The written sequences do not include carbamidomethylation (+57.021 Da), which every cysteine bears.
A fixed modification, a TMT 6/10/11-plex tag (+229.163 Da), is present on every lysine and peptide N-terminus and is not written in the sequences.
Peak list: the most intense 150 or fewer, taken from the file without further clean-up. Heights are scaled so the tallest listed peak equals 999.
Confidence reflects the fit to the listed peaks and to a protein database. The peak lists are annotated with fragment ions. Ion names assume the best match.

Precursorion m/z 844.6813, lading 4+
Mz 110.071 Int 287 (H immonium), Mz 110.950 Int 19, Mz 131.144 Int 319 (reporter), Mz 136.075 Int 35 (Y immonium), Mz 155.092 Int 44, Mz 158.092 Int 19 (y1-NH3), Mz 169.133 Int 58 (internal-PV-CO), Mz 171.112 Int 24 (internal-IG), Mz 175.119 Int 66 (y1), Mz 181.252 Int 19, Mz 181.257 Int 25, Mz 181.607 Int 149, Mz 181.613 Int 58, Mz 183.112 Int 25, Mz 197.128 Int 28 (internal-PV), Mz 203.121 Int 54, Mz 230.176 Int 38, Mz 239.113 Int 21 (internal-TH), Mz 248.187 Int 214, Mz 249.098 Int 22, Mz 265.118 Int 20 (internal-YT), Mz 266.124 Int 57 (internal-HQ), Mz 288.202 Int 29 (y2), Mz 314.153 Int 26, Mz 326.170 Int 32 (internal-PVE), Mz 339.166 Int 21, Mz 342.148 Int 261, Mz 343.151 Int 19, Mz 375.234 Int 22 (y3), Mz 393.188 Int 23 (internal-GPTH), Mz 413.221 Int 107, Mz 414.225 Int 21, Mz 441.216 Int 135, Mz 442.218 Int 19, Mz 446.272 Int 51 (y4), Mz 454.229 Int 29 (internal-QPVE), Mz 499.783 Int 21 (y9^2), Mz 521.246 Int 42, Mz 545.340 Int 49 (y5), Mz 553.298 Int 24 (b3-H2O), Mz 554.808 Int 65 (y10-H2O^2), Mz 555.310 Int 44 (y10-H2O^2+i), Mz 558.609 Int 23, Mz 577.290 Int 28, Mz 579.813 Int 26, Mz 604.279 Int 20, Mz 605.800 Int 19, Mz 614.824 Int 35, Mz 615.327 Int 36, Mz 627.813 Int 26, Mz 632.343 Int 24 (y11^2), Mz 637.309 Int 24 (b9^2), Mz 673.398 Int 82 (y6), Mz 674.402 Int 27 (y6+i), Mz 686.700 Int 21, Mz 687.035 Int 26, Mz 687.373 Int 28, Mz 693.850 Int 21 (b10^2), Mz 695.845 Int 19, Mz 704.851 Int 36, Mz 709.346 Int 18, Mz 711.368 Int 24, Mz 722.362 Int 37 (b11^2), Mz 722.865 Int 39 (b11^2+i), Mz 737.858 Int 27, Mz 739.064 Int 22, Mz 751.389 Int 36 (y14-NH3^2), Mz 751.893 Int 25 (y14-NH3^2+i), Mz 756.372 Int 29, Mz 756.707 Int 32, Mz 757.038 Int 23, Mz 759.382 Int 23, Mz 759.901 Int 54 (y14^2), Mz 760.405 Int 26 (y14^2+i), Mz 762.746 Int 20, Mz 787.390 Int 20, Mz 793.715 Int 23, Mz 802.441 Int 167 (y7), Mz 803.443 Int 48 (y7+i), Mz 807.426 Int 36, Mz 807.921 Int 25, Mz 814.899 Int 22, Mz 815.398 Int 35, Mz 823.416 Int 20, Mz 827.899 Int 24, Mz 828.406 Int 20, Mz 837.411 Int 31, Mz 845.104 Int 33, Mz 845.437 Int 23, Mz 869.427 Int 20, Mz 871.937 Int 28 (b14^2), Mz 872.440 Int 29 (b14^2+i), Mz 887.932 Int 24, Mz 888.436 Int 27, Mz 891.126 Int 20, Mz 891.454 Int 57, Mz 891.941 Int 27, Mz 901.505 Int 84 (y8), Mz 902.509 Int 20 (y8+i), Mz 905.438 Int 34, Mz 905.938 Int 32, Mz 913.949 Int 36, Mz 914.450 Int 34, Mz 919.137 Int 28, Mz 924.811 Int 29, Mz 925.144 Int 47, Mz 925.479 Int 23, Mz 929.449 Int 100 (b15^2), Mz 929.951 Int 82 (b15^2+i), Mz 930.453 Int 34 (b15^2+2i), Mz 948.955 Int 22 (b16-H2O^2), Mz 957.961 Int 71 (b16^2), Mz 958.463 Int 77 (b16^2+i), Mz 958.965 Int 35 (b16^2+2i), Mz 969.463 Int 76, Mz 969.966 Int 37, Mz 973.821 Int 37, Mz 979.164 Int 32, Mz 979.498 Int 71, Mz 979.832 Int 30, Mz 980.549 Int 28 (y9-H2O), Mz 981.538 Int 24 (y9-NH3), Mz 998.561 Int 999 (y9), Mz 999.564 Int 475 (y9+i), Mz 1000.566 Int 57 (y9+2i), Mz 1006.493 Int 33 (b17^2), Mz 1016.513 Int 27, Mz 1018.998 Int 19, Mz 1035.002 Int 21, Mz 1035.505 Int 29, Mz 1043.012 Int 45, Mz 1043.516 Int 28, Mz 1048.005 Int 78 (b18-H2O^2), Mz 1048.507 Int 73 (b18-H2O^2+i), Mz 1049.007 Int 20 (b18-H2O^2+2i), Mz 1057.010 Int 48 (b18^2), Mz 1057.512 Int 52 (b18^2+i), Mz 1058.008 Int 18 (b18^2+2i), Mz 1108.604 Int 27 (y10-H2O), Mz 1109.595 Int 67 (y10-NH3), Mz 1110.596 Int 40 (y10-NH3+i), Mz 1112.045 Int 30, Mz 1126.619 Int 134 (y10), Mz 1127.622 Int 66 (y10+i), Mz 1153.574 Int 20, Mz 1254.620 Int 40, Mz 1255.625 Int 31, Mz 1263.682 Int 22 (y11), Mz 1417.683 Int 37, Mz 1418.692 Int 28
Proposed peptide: Q(-17.03)VMVYTHDSIGLGEDGPTHQPVEQVASLR
Probability correct: 65%
Measured neutral mass: 3374.696 Da

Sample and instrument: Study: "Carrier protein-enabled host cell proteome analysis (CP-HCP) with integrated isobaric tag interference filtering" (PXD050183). The sample comes from Escherichia coli. The digesting enzyme was trypsin. MS2 spectra: HCD, acquired on Orbitrap Fusion.